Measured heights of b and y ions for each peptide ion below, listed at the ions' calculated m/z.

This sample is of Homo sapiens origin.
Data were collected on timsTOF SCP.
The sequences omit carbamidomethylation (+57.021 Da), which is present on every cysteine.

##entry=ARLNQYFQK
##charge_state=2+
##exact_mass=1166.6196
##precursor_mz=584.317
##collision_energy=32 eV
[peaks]
- 228.146:0.49 "b2"
- 275.171:0.44 "y2"
- 422.240:0.34 "y3"
- 455.272:0.42 "b4"
- 583.331:0.49 "b5"
- 585.303:0.16 "y4"
- 713.362:0.38 "y5"
- 746.394:1.00 "b6"
- 827.405:0.26 "y6"
- 893.463:0.43 "b7"
- 1021.521:0.13 "b8"
END

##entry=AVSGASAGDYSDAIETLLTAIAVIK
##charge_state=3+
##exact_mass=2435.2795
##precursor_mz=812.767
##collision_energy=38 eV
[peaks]
- 386.203:0.69 "b5"
- 473.235:0.28 "b6"
- 543.386:0.26 "y5"
- 544.273:0.58 "b7"
- 614.424:0.33 "y6"
- 642.911:0.75 "y12 2+"
- 715.471:0.23 "y7"
- 716.321:0.57 "b9"
- 828.555:1.00 "y8"
- 941.639:0.21 "y9"
- 1026.049:0.82 "y20 2+"
- 1042.687:0.31 "y10"
- 1152.480:0.33 "b13"
- 1171.730:0.06 "y11"
- 1284.814:0.14 "y12"
- 1495.655:0.43 "b16"
END

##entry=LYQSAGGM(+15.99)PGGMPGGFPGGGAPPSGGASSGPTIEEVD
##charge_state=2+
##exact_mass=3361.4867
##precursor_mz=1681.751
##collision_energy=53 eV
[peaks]
- 405.213:0.52 "b3"
- 491.198:0.43 "y4"
- 492.245:0.52 "b4"
- 563.282:0.45 "b5"
- 604.282:0.47 "y5"
- 620.304:0.35 "b6"
- 677.325:0.49 "b7"
- 802.383:0.20 "y7"
- 824.361:1.00 "b8"
- 859.404:0.48 "y8"
- 946.436:0.35 "y9"
- 1033.468:0.44 "y10"
- 1104.505:0.12 "y11"
- 1161.527:0.11 "y12"
- 1166.497:0.32 "b12"
- 1499.686:0.13 "y16"
- 1524.661:0.38 "b16"
END

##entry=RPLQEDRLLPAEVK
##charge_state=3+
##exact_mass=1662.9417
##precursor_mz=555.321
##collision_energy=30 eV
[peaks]
- 246.181:0.33 "y2"
- 254.161:0.47 "b2"
- 367.245:0.53 "b3"
- 448.241:0.64 "b7 2+"
- 463.295:0.65 "y8 2+"
- 520.809:0.58 "y9 2+"
- 543.314:0.36 "y5"
- 561.325:0.65 "b9 2+"
- 624.346:0.36 "b5"
- 645.370:0.41 "b11 2+"
- 656.398:0.26 "y6"
- 709.891:1.00 "b12 2+"
- 739.373:0.27 "b6"
- 754.428:0.43 "y13 2+"
- 759.425:0.54 "b13 2+"
END

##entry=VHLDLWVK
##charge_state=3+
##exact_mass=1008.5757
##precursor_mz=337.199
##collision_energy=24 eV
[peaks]
- 237.135:0.50 "b2"
- 246.181:0.39 "y2"
- 350.219:0.68 "b3"
- 432.261:0.70 "y3"
- 455.761:0.53 "y7 2+"
- 465.246:1.00 "b4"
- 545.345:0.06 "y4"
- 578.330:0.67 "b5"
- 660.372:0.69 "y5"
END

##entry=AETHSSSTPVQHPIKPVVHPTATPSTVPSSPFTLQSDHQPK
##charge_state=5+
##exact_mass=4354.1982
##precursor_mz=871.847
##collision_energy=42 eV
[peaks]
- 244.166:0.37 "y2"
- 372.224:0.42 "y3"
- 420.204:0.88 "y7 2+"
- 439.194:0.78 "b4"
- 449.699:0.92 "b9 2+"
- 476.746:0.80 "y8 2+"
- 509.283:0.29 "y4"
- 526.226:0.87 "b5"
- 527.270:1.00 "y9 2+"
- 563.262:0.88 "b11 2+"
- 613.258:0.42 "b6"
- 624.310:0.82 "y5"
- 631.792:0.76 "b12 2+"
- 649.330:0.84 "y11 2+"
- 692.846:0.54 "y12 2+"
- 700.290:0.25 "b7"
- 711.342:0.31 "y6"
- 736.860:0.36 "b14 2+"
- 784.889:0.82 "y14 2+"
- 801.337:0.51 "b8"
- 839.401:0.71 "y7"
- 952.485:0.30 "y8"
- 976.989:0.45 "y18 2+"
- 997.458:0.44 "b10"
- 1017.032:0.39 "b19 2+"
- 1053.532:0.52 "y9"
- 1125.517:0.33 "b11"
- 1151.601:0.84 "b22 2+"
- 1378.206:0.51 "y26 2+"
- 1394.225:0.58 "b27 2+"
- 1568.770:0.06 "y14"
END

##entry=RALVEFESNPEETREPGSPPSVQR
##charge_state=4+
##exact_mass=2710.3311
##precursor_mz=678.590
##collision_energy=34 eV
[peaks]
- 341.230:0.06 "b3"
- 342.195:0.46 "y6 2+"
- 423.229:0.31 "b7 2+"
- 440.298:0.30 "b4"
- 489.278:0.06 "y4"
- 527.270:0.14 "y10 2+"
- 569.341:1.00 "b5"
- 572.293:0.45 "b10 2+"
- 586.331:0.32 "y5"
- 605.320:0.28 "y11 2+"
- 655.844:0.34 "y12 2+"
- 683.383:0.20 "y6"
- 716.409:0.52 "b6"
- 720.365:0.41 "y13 2+"
- 784.887:0.21 "y14 2+"
- 827.437:0.10 "y8"
- 833.413:0.76 "y15 2+"
- 845.452:0.14 "b7"
- 890.435:0.14 "y16 2+"
- 894.432:0.17 "b15 2+"
- 932.484:0.19 "b8"
- 933.951:0.42 "y17 2+"
- 1014.985:0.28 "b18 2+"
- 1046.526:0.14 "b9"
- 1053.532:0.21 "y10"
END

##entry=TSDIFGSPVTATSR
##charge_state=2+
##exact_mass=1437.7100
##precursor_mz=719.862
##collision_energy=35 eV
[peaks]
- 304.114:1.00 "b3"
- 363.199:0.42 "y3"
- 417.198:0.55 "b4"
- 434.236:0.35 "y4"
- 535.283:0.34 "y5"
- 564.266:0.37 "b5"
- 621.288:0.31 "b6"
- 708.320:0.28 "b7"
- 731.405:0.56 "y7"
- 818.437:0.55 "y8"
- 875.458:0.42 "y9"
- 904.441:0.24 "b9"
- 1005.489:0.18 "b10"
- 1022.527:0.47 "y10"
- 1076.526:0.09 "b11"
- 1135.611:0.43 "y11"
- 1250.638:0.10 "y12"
END

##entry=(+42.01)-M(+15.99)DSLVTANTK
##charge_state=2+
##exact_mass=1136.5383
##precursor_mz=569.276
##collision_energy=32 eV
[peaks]
- 305.080:0.22 "b2"
- 362.203:0.31 "y3"
- 392.112:0.70 "b3"
- 433.241:0.51 "y4"
- 534.288:1.00 "y5"
- 633.357:0.35 "y6"
- 746.441:0.36 "y7"
- 833.473:0.21 "y8"
- 948.500:0.19 "y9"
END

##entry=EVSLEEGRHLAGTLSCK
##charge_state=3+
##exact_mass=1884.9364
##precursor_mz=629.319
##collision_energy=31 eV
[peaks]
- 229.118:0.82 "b2"
- 316.150:1.00 "b3"
- 429.234:0.95 "b4"
- 744.341:0.57 "b7"
- 785.904:0.65 "y14 2+"
- 829.420:0.92 "y15 2+"
END